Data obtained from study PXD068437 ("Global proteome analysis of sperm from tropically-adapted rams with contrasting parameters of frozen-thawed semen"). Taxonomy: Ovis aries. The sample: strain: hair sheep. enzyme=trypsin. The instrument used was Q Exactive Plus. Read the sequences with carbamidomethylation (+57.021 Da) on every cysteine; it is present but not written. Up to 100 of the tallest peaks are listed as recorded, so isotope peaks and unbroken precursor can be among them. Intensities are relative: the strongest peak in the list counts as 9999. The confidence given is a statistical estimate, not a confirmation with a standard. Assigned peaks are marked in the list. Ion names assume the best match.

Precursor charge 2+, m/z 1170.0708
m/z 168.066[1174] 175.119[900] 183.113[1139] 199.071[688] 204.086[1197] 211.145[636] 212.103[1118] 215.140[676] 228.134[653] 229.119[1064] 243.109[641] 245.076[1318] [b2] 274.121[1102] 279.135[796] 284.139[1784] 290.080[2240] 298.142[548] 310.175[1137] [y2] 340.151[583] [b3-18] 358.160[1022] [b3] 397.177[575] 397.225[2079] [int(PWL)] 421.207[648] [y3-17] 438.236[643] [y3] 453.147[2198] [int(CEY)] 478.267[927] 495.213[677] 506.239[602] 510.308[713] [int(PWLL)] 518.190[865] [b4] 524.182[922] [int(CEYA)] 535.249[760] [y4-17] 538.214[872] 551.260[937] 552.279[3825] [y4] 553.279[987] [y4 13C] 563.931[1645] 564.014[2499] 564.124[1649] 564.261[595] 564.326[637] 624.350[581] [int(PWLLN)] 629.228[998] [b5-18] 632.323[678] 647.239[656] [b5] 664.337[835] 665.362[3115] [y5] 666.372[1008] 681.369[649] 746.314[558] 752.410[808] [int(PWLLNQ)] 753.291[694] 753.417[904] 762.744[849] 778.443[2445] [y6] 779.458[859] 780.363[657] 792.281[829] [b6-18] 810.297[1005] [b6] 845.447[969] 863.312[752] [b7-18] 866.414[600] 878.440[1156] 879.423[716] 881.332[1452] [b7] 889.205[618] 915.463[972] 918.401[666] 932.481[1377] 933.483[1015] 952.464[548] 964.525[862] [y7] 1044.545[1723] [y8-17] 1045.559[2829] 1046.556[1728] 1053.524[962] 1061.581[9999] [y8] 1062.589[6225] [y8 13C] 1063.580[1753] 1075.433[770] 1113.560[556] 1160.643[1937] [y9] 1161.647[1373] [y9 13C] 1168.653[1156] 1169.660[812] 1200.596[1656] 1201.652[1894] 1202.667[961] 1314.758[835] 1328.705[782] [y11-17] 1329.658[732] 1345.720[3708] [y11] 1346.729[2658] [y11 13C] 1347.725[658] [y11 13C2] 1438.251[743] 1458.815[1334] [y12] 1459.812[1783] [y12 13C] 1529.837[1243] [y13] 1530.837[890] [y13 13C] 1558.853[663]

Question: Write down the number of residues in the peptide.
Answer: Residue count: 19.

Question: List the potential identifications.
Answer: EDLCEYALGQVPWLLNQYK - 99%

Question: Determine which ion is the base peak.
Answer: m/z 1061.581 is due to y8, that is, the last 8 residues (PWLLNQYK), charge 1+.

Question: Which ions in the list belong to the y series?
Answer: y2, y3, y4, y5, y6, y7, y8, y9, y11, y12 and y13.

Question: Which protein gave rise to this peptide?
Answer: Maestro heat like repeat family member 2B (MROH2B, A0AC11B5U8), residues 224 to 242; number of other genes with the same peptide: 1.